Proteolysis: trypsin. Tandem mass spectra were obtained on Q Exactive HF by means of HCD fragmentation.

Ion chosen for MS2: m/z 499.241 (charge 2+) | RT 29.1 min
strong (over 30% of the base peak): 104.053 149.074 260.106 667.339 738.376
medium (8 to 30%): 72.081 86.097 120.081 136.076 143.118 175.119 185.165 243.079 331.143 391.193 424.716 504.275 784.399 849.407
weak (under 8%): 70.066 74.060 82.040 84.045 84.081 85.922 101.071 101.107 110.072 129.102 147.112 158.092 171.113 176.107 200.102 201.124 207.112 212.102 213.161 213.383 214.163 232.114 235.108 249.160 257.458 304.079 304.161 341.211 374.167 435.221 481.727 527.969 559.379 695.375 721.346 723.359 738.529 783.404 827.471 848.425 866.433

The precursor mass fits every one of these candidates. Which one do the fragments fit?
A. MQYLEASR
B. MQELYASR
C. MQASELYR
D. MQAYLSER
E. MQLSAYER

Option D, MQAYLSER. Matched b and y fragment ions: 4 for A, 4 for B, 6 for C, 9 for D and 5 for E.

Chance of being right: 0.99
Marked peaks: {"imm M": 104.053, "y6": 738.376, "b2": 260.106, "y5": 667.339, "imm L/I": 86.097, "y4": 504.275, "b2-NH3": 243.079, "y1": 175.119, "y3": 391.193, "b3": 331.143, "y7-H2O++": 424.716, "y7-NH3": 849.407, "imm Y": 136.076, "y7": 866.433, "y3-NH3": 374.167, "internal AY": 235.108, "y6-NH3": 721.346, "y2": 304.161, "a2": 232.114, "imm E-H2O": 84.045, "imm Q": 101.071, "internal QA": 200.102, "y1-NH3": 158.092, "internal LS": 201.124, "y7-H2O": 848.425, "internal AY-CO": 207.112, "internal AYLS": 435.221}